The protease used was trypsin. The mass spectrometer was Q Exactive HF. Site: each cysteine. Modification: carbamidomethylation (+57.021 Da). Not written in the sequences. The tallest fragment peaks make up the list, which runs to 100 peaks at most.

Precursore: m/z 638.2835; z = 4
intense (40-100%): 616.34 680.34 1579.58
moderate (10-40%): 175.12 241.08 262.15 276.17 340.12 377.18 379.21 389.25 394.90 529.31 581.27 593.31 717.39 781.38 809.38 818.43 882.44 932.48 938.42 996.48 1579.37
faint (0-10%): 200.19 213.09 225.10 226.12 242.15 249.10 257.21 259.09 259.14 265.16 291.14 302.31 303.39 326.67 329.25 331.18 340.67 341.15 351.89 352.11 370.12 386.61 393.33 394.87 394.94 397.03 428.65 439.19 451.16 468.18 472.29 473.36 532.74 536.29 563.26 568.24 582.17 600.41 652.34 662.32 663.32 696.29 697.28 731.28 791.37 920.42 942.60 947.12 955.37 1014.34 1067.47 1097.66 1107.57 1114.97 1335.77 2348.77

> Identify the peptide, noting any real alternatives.
IQHSDVEEEEDDKNTTSGM[+15.9949]LTR (99%)

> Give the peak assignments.
680.34: b6 | 616.34: y6-64 | 581.27: b5 | 809.38: b7 | 932.48: y9-64 | 529.31: y5-64 | 389.25: y3 | 938.42: b8 | 593.31: y5 | 241.08: internal EE-18 | 996.48: y9 | 717.39: y7-64 | 175.12: y1 | 882.44: y8 | 340.12: internal HSD | 818.43: y8-64 | 379.21: b3 | 781.38: y7 | 276.17: y2 | 259.09: internal EE | 472.29: y4-64 | 662.32: b6-18 | 439.19: internal HSDV | 1067.47: b9 | 652.34: a6 | 791.37: b7-18 | 920.42: b8-18 | 563.26: b5-18 | 468.18: internal QHSD | 225.10: internal HS | 536.29: y4 | 340.67: b6^2 | 259.14: y2-17 | 291.14: b5^2 | 242.15: b2

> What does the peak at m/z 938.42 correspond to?
Peak at m/z 938.42, assigned b8: the first 8 residues (IQHSDVEE), charge 1+.

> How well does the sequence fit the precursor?
Theoretical m/z = 638.2870, thus error = -5.4 ppm.